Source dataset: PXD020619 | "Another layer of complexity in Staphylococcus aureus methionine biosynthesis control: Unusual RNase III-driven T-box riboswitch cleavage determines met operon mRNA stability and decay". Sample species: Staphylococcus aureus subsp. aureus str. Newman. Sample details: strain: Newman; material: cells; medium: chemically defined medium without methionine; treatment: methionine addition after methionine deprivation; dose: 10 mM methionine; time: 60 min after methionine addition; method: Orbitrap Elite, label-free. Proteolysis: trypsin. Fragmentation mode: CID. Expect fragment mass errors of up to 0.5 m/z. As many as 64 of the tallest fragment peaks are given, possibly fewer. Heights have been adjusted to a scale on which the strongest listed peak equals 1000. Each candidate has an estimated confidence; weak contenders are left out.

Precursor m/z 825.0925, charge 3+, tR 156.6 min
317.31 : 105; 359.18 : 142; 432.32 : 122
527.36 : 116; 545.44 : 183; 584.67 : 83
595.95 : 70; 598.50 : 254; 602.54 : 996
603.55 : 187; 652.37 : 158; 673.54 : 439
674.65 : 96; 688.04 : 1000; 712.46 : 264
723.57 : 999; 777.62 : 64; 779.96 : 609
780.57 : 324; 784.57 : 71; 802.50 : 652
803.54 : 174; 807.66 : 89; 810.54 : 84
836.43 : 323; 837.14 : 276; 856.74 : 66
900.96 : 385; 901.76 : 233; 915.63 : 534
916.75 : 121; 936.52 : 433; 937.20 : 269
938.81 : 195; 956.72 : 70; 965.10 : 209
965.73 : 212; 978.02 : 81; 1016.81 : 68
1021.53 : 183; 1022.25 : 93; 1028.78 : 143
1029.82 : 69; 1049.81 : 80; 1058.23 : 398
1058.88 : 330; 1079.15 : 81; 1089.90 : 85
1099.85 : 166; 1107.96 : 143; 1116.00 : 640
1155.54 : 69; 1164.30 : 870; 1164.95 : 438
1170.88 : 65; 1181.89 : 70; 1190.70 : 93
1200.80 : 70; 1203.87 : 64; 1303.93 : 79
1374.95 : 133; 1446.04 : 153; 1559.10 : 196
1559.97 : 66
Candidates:
1) (+57.02)-SVDPAANPYM(+15.99)ALAAILEAGLDGIK (65%)
2) SVD(+57.02)PAANPYM(+15.99)ALAAILEAGLDGIK (10%)
3) (+57.02)-SVDPAANP(+15.99)YMALAAILEAGLDGIK (5%)
Neutral mass: 2472.256 Da
Peaks accounted for (first sequence): 317.31 is y3 | 359.18 is b3 | 432.32 is y4 | 527.36 is b5 | 545.44 is y5 | 595.95 is b11 2+ | 598.50 is b6 | 602.54 is y6 | 603.55 is y6 iso1 | 652.37 is b12 2+ | 673.54 is y7 | 674.65 is y7 iso1 | 688.04 is b13 2+ | 712.46 is b7 | 723.57 is b14 2+ | 779.96 is b15 2+ | 784.57 is y8-H2O | 802.50 is y8 | 803.54 is y8 iso1 | 836.43 is b16 2+ | 900.96 is b17 2+ | 915.63 is y9 | 916.75 is y9 iso1 | 936.52 is b18 2+ | 938.81 is y18 2+ | 965.10 is b19 2+ or y19-H2O 2+ | 1021.53 is b20 2+ | 1028.78 is y10 | 1029.82 is y10 iso1 | 1058.23 is y21 2+ | 1079.15 is b21 2+ | 1099.85 is y11 | 1107.96 is b22 2+ | 1116.00 is y22 2+ | 1164.30 is b23 2+ | 1170.88 is y12 | 1190.70 is b11 | 1303.93 is b12 | 1374.95 is b13 | 1446.04 is b14 | 1559.10 is b15 | 1559.97 is b15 iso1